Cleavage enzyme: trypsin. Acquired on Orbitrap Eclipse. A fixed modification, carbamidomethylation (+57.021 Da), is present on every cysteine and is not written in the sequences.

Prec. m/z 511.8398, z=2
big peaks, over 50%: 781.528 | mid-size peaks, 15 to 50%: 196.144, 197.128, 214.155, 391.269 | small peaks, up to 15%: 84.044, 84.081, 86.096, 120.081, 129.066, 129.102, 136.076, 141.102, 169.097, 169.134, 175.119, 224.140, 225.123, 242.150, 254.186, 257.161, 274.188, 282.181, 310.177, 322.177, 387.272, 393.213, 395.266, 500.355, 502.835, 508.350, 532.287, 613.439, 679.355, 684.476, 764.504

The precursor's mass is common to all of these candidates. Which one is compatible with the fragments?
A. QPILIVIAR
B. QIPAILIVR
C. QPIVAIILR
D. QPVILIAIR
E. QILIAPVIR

Choice B, QIPAILIVR. Matched b and y ions: 2 for A, 9 for B, 2 for C, 1 for D and 5 for E.

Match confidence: secure
Peak identities:
- y1, 175.119
- y2, 274.188
- y3, 387.272
- y4, 500.355
- y5, 613.439
- y6, 684.476
- y7, 781.528
- y7++, 391.269
- b2, 242.150
- y2-NH3, 257.161
- y7-NH3, 764.504
- b2-H2O, 224.140
- b2-NH3, 225.123
- b3-NH3, 322.177
- b4-NH3, 393.213
- a2, 214.155
- prec-H2O++, 502.835
- internal PA-CO, 141.102
- internal PA, 169.097
- internal IPA, 282.181
- internal IPAI, 395.266
- internal PAILI, 508.350
- Imm-Q-NH3, 84.044
- Imm-L/I, 86.096